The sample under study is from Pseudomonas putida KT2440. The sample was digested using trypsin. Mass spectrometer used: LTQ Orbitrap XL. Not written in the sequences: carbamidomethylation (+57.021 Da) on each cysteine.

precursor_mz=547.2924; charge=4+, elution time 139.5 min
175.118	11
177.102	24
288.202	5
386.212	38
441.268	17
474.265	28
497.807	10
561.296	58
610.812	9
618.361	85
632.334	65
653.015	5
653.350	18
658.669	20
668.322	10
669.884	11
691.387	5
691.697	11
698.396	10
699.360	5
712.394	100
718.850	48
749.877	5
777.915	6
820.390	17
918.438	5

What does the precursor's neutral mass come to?
2185.140 Da, i.e. (m/z − 1.00728) × 4.

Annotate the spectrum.
- y1, 175.118
- y2, 288.202
- b8++, 441.268
- y4, 474.265
- b9++, 497.807
- y5, 561.296
- b12++, 618.361
- y6, 632.334
- b14++, 712.394
- b15++, 777.915
- y8, 820.390

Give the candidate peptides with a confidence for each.
RIVALRGDLPSGMGMASGELR
Confidence: 0.99